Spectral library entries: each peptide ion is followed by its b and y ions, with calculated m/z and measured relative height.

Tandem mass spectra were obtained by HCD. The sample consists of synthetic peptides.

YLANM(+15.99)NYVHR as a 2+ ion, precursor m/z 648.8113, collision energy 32
• 175.1190|60 y1
• 277.1547|91 b2
• 312.1779|67 y2
• 348.1918|12 b3
• 411.2463|36 y3
• 418.1976|13 y6^2+
• 462.2347|4 b4
• 475.2191|32 y7^2+
• 510.7376|51 y8^2+
• 567.2797|20 y9^2+
• 574.3096|24 y4
• 688.3525|53 y5
• 835.3879|22 y6
• 949.4308|45 y7
• 1020.4680|100 y8
• 1133.5520|6 y9

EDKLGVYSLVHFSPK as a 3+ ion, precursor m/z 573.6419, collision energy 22
• 147.1128|9 y1
• 244.1656|27 y2
• 245.0768|7 b2
• 308.1661|49 y5^2+
• 331.1976|22 y3
• 357.7003|31 y6^2+
• 373.1718|13 b3
• 403.2082|2 b7^2+
• 414.2423|11 y7^2+
• 446.7242|9 b8^2+
• 457.7584|22 y8^2+
• 478.2660|34 y4
• 486.2558|22 b4
• 503.2662|11 b9^2+
• 539.2900|40 y9^2+
• 543.2773|4 b5
• 552.8004|7 b10^2+
• 588.8242|7 y10^2+
• 615.3250|81 y5
• 617.3350|100 y11^2+
• 621.3299|25 b11^2+
• 642.3457|11 b6
• 673.8770|55 y12^2+
• 694.8641|9 b12^2+
• 714.3933|46 y6
• 737.9245|21 y13^2+
• 786.9065|8 b14^2+
• 795.4379|4 y14^2+
• 805.4091|5 b7
• 827.4774|10 y7
• 892.4411|9 b8
• 914.5094|14 y8
• 1005.5251|10 b9
• 1077.5728|3 y9
• 1104.5935|5 b10

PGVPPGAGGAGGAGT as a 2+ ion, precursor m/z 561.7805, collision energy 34
• 120.0655|46 y1
• 155.0815|100 b2
• 177.0870|32 y2
• 248.1241|1 y3
• 254.1499|55 b3
• 305.1456|2 y4
• 351.2027|16 b4
• 362.1670|4 y5
• 490.2256|2 y7
• 505.2769|3 b6
• 547.2471|7 y8
• 576.3140|13 b7
• 633.3355|3 b8
• 675.3057|9 y10
• 690.3569|13 b9
• 761.3940|8 b10
• 772.3584|12 y11
• 818.4155|3 b11
• 869.4112|54 y12
• 875.4370|30 b12
• 946.4741|18 b13
• 1003.4955|7 b14

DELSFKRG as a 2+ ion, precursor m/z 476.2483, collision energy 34
• 232.1404|6 y2
• 245.0768|72 b2
• 254.1555|2 y4^2+
• 297.6715|14 y5^2+
• 354.2136|33 y6^2+
• 358.1609|7 b3
• 360.2354|13 y3
• 418.7349|8 y7^2+
• 445.1929|2 b4
• 507.3038|27 y4
• 594.3358|100 y5
• 707.4199|44 y6

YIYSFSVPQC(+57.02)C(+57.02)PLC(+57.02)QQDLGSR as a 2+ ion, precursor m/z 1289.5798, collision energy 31
• 277.1547|15 b2
• 319.1725|9 y3
• 432.2565|15 y4
• 440.2180|3 b3
• 527.2500|6 b4
• 547.2834|8 y5
• 675.3420|3 y6
• 761.3505|2 b6
• 803.4006|3 y7
• 859.8740|23 y14^2+
• 963.4313|7 y8
• 1173.5681|22 y10
• 1333.5988|9 y11
• 1493.6294|6 y12
• 1718.7407|100 y14
• 1817.8091|3 y15
• 1904.8412|7 y16

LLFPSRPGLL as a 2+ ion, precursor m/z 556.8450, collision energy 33
• 132.1019|2 y1
• 227.1754|37 b2
• 370.2267|32 y7^2+
• 374.2438|2 b3
• 399.2602|3 y4
• 443.7609|12 y8^2+
• 642.3933|12 y6
• 739.4461|100 y7
• 868.5040|1 b8
• 886.5145|45 y8
• 999.5986|3 y9

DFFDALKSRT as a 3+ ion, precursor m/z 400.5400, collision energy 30
• 246.1505|7 y4^2+
• 263.1026|48 b2
• 276.1666|2 y2
• 302.6925|14 y5^2+
• 338.2110|48 y6^2+
• 363.1987|43 y3
• 395.7245|77 y7^2+
• 410.1711|2 b3
• 469.2587|100 y8^2+
• 491.2936|68 y4
• 542.7929|8 y9^2+
• 604.3777|31 y5
• 675.4148|35 y6
• 790.4418|25 y7

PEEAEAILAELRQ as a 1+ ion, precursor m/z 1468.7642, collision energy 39
• 147.0764|6 y1
• 227.1026|42 b2
• 303.1775|11 y2
• 356.1452|81 b3
• 416.2616|42 y3
• 427.1823|48 b4
• 545.3042|7 y4
• 556.2249|54 b5
• 616.3413|8 y5
• 627.2620|100 b6
• 729.4254|5 y6
• 740.3461|25 b7
• 842.5094|6 y7
• 853.4302|8 b8
• 913.5466|22 y8
• 924.4673|5 b9
• 1113.6262|17 y10
• 1242.6688|16 y11
• 1322.6951|11 b12

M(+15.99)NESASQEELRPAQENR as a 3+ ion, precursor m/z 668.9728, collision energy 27
• 262.0856|29 b2
• 289.1619|6 y2
• 391.1282|22 b3
• 435.7307|3 y7^2+
• 478.1602|4 b4
• 492.2727|7 y8^2+
• 549.1973|2 b5
• 556.7940|5 y9^2+
• 621.3153|9 y10^2+
• 646.2828|2 b11^2+
• 685.3445|12 y11^2+
• 714.3529|5 y6
• 728.8606|48 y12^2+
• 764.3792|42 y13^2+
• 807.8951|100 y14^2+
• 858.8783|1 b15^2+
• 872.4164|47 y15^2+
• 929.4379|16 y16^2+

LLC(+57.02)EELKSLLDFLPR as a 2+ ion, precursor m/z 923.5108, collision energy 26
• 175.1190|3 y1
• 227.1754|5 b2
• 272.1717|34 y2
• 385.2558|15 y3
• 387.2061|13 b3
• 516.2487|10 b4
• 532.3242|81 y4
• 645.2913|37 b5
• 647.3511|26 y5
• 665.8901|2 y11^2+
• 758.3753|34 b6
• 760.4352|28 y6
• 810.4267|88 y13^2+
• 866.9688|22 y14^2+
• 873.5193|24 y7
• 886.4703|12 b7
• 960.5513|100 y8
• 973.5023|13 b8
• 1086.5863|10 b9
• 1088.6462|43 y9
• 1199.6704|12 b10
• 1201.7303|27 y10
• 1314.6974|35 b11
• 1330.7729|13 y11
• 1459.8156|9 y12
• 1461.7657|4 b12
• 1574.8499|9 b13
• 1619.8462|3 y13

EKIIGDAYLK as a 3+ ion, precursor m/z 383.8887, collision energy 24
• 147.1128|41 y1
• 212.1337|9 y3^2+
• 247.6523|12 y4^2+
• 258.1448|7 b2
• 260.1969|60 y2
• 305.1658|10 y5^2+
• 333.6765|4 y6^2+
• 371.2289|20 b3
• 423.2602|77 y3
• 484.3130|6 b4
• 494.2973|83 y4
• 510.8080|8 y9^2+
• 541.3344|2 b5
• 609.3243|47 y5
• 656.3614|7 b6
• 666.3457|100 y6
• 727.3985|2 b7
• 779.4298|3 y7

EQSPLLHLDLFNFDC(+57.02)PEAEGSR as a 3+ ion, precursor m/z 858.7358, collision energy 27
• 175.1190|3 y1
• 258.1085|11 b2
• 262.1510|1 y2
• 319.1725|14 y3
• 345.1405|4 b3
• 373.1774|25 y7^2+
• 448.2150|8 y4
• 453.1927|15 y8^2+
• 517.2693|2 b9^2+
• 519.2521|18 y5
• 573.8113|1 b10^2+
• 584.2404|4 y10^2+
• 641.2618|2 y11^2+
• 647.3455|3 b11^2+
• 648.2947|10 y6
• 668.3614|2 b6
• 704.3670|3 b12^2+
• 745.3475|100 y7
• 777.9012|3 b13^2+
• 805.4203|3 b7
• 835.4147|3 b14^2+
• 905.3782|45 y8
• 918.5043|2 b8
• 953.9230|3 y16^2+
• 1010.4651|2 y17^2+
• 1020.4051|47 y9
• 1033.5312|6 b9
• 1115.5334|10 y19^2+
• 1146.6154|11 b10
• 1159.0496|15 y20^2+
• 1167.4735|21 y10
• 1281.5165|16 y11
• 1293.6837|9 b11
• 1407.7267|7 b12
• 1428.5848|4 y12
• 1541.6689|1 y13
• 1554.7952|1 b13
• 1656.6959|2 y14
• 1669.8220|4 b14

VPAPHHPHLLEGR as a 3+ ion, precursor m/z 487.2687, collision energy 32
• 175.1190|12 y1
• 197.1284|16 b2
• 232.1404|15 y2
• 268.1656|5 b3
• 361.1830|7 y3
• 362.7086|9 y6^2+
• 411.2350|29 y7^2+
• 437.2275|2 b8^2+
• 474.2671|21 y4
• 479.7645|26 y8^2+
• 548.2939|21 y9^2+
• 587.3511|23 y5
• 596.8203|96 y10^2+
• 632.3389|30 y11^2+
• 639.3362|3 b6
• 680.8653|30 y12^2+
• 724.4100|13 y6
• 821.4628|100 y7
• 958.5217|23 y8